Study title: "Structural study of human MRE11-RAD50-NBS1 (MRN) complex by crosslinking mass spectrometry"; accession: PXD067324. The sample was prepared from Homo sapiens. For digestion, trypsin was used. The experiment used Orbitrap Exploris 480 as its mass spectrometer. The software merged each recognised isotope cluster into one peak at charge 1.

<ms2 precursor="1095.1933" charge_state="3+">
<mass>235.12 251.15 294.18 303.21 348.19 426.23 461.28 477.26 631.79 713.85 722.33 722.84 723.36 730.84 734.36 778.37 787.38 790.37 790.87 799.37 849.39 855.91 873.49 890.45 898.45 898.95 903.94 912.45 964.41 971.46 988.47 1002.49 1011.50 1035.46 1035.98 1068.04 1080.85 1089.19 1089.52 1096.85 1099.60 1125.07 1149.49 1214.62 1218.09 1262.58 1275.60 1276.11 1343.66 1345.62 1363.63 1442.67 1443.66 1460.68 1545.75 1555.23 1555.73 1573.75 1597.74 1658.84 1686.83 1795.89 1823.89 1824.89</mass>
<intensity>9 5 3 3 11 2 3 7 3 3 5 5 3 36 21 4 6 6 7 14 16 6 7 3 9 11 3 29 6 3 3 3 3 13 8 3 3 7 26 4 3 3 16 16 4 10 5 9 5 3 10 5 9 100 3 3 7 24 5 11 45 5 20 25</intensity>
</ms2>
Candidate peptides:
* ALYLQQRPEDETELHPTLNADDQEC(pam)KR	moderate, 70%
* another sequence or form	very low, 30%
Measured neutral mass: 3282.558 Da
Fragment annotation: y2+ (303.21) | y3+ (477.26) | y5+ (734.36) | y6+ (849.39) | y7+ (964.41) | y9+ (1149.49) | y10+ (1262.58) | y10++ (631.79) | y11+ (1363.63) | y12+ (1460.68) | y12++ (730.84) | y13+ (1597.74) | y13++ (799.37) | y14++ (855.91) | b3+ (348.19) | b4+ (461.28) | b7+ (873.49) | b9+ (1099.60) | b10+ (1214.62) | b11+ (1343.66) | b13+ (1573.75) | b13++ (787.38) | b14+ (1686.83) | b15+ (1823.89) | b15++ (912.45) | b17++ (1011.50) | b18++ (1068.04) | b19++ (1125.07) | b21++ (1218.09) | b22++ (1275.60) | b26++ (1555.23) | y11-H2O+ (1345.62) | y12-H2O+ (1442.67) | y12-NH3+ (1443.66) | y12-NH3++ (722.33) | y13-H2O++ (790.37) | b12-H2O++ (713.85) | b13-H2O+ (1555.73) | b13-H2O++ (778.37) | b15-NH3++ (903.94) | b17-H2O++ (1002.49) | a13+ (1545.75) | a14+ (1658.84) | a15+ (1795.89) | parent-H2O+++ (1089.19) | parent-NH3+++ (1089.52) | internal-HP (235.12) | internal-LH (251.15) | internal-PTLN (426.23) | y13-H2O++ iso1 (790.87) | b22++ iso1 (1276.11) | b15+ iso1 (1824.89)